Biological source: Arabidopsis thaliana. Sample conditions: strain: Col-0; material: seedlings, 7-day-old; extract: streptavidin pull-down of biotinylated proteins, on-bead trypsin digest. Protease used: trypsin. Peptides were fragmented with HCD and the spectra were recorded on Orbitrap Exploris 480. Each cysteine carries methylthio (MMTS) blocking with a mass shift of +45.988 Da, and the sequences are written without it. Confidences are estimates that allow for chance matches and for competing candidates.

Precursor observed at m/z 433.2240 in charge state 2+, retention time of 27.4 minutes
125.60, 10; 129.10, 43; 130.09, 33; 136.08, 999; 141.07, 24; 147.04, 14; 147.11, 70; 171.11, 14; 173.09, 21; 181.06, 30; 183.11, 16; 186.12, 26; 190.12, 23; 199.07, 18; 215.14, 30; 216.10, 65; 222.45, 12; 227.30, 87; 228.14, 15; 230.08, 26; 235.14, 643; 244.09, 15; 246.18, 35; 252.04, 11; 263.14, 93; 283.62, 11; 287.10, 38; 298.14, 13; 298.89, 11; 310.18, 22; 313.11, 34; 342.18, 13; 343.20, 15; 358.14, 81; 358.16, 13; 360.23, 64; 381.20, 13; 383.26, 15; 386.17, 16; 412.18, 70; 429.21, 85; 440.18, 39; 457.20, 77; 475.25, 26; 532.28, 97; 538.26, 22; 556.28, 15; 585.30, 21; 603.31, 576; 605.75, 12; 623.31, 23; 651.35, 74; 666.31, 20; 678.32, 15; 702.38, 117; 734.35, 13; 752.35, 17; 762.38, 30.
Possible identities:
#1 YVAGDNVK	99%
Molecular formula: C38H60N10O13
Theoretical neutral mass: 864.4341 Da
Error: -0.8 ppm
Intensity explained: 74%
Cleavages seen: 7 of 7
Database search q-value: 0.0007
Protein: V-type proton ATPase subunit D (VHA-D, Q9XGM1)
Position in protein: 75-82
Protein's organism: Arabidopsis thaliana
Precursor neutral mass: 864.433 Da
Peak identities: 147.11 [y1]; 246.18 [y2]; 360.23 [y3]; 475.25 [y4]; 532.28 [y5]; 603.31 [y6]; 702.38 [y7]; 263.14 [b2]; 129.10 [y1-H2O]; 130.09 [y1-NH3]; 343.20 [y3-NH3]; 585.30 [y6-H2O]; 235.14 [a2]; 171.11 [internal VA]; 228.14 [internal VAG]; 230.08 [internal DN]; 244.09 [internal AGD]; 287.10 [internal GDN]; 358.14 [internal AGDN]; 386.17 [internal GDNV]; 136.08 [imm Y]